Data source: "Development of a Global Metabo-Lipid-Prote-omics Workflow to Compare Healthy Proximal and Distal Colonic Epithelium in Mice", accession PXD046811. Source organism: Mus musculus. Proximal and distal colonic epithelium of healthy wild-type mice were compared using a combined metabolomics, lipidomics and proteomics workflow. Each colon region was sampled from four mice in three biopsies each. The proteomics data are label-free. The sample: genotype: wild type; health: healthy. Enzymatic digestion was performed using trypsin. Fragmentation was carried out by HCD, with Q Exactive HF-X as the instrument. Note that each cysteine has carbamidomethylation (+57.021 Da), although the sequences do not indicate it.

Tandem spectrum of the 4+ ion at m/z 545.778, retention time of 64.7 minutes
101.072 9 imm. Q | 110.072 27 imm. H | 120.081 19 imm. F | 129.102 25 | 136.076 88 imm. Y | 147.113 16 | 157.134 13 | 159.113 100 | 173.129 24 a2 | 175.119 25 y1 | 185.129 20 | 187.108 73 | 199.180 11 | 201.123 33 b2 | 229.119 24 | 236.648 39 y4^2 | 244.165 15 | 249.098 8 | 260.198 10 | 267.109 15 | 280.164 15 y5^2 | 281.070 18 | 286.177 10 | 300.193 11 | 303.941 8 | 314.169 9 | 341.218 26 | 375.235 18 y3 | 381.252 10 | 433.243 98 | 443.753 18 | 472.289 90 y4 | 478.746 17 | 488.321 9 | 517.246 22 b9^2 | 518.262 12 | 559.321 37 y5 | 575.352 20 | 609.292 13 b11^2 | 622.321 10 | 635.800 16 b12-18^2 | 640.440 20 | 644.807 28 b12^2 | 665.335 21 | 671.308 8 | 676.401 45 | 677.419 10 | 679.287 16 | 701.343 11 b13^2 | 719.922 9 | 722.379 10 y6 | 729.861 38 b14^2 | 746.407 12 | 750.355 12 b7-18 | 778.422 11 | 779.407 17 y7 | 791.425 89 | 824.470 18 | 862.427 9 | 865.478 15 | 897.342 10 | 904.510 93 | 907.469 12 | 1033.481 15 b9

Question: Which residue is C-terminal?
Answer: Arginine (R)

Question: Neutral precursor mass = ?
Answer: 2179.083 Da, which is the difference m/z − 1.00728 multiplied by 4.

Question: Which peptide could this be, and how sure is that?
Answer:
1) TVEHGFPHQPSALGYSPSLR - 0.99
Probable second peptide in the scan: LAELFTNQR, 2+, precursor 546.30. Ions: b2 185.129, b3 314.169, y5 665.335, y6 778.422, y7 907.469